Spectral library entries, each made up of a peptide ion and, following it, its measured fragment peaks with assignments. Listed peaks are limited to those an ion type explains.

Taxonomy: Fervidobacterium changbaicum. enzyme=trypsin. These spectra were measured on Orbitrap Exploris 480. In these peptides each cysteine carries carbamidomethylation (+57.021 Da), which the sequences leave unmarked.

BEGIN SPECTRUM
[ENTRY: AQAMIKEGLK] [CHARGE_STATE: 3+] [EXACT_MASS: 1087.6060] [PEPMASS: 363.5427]
129.10/100 y1-H2O
130.09/44 y1-NH3
147.11/71 y1
172.11/6 a2
182.09/8 b2-H2O
183.08/31 b2-NH3
200.10/26 b2
242.19/9 y2-H2O
260.20/15 y2
271.14/10 b3
317.22/17 y3
344.22/11 y6(2+)
409.74/19 y7(2+)
428.25/28 y4-H2O
446.26/37 y4
500.28/22 y9-H2O(2+)
500.78/36 y9-NH3(2+)
556.35/6 y5-H2O
574.36/45 y5
669.43/4 y6-H2O
687.44/48 y6
818.48/15 y7
END SPECTRUM
Certainty: secure, 99%

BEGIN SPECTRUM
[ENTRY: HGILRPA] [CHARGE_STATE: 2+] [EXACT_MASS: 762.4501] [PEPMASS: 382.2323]
167.09/9 a2
187.11/22 y2
195.09/26 b2
308.17/7 b3
456.29/5 y4
560.33/7 b5-NH3
569.37/17 y5
626.40/100 y6
END SPECTRUM
Certainty: probable, 85%

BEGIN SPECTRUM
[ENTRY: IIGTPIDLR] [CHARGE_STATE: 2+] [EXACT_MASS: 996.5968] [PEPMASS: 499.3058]
143.12/3 internal IG-CO
159.08/4 internal GT
171.11/3 internal IG
175.12/17 y1
183.15/5 internal PI-CO
199.18/83 a2
211.14/7 internal PI
227.17/19 b2
284.20/8 b3
288.20/53 y2
307.19/10 y5(2+)
326.17/11 internal PID
377.22/4 y7-H2O(2+)
403.23/3 y3
434.25/6 y8-NH3(2+)
596.34/3 y5-NH3
613.36/36 y5
714.41/5 y6
753.42/13 y7-H2O
771.43/100 y7
884.51/13 y8
END SPECTRUM
Certainty: secure, 99%

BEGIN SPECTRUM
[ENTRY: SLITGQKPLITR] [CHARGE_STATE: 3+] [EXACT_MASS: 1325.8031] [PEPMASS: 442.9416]
158.09/9 y1-NH3
173.13/100 a2
175.12/34 y1
201.12/38 b2
287.14/9 internal TGQ
456.79/9 y8(2+)
507.32/28 y9(2+)
563.85/16 y10(2+)
599.39/72 y5
727.48/16 y6
912.56/11 y8
END SPECTRUM
Certainty: secure, 99%

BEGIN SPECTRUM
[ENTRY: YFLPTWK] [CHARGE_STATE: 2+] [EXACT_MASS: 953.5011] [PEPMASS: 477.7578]
120.08/47 imm F
129.10/12 y1-H2O
130.09/5 y1-NH3
136.08/100 imm Y
147.11/11 y1
159.09/8 imm W
183.15/13 internal LP-CO
199.11/7 internal PT
211.14/10 internal LP
283.14/59 a2
311.14/20 b2
333.19/22 y2
385.19/3 internal PTW
434.24/6 y3
513.28/8 y4-H2O
531.29/41 y4
644.37/23 y5
791.45/9 y6
END SPECTRUM
Certainty: secure, 99%

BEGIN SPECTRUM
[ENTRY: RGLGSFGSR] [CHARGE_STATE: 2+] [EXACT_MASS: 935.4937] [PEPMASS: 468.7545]
120.08/15 imm F
129.11/6 a1
158.09/29 y1-NH3
175.12/88 y1
228.13/21 internal GLG
319.17/26 y3
459.75/75 parent-H2O(2+)
460.24/100 parent-NH3(2+)
466.24/91 y4
471.27/23 b5
610.29/8 y6
705.37/13 y7-H2O
734.39/22 a8
762.39/37 b8
780.40/72 y8
END SPECTRUM
Certainty: probable, 90%
Lower-ranked matches: RGLGSFSGR [outside chance, 5%]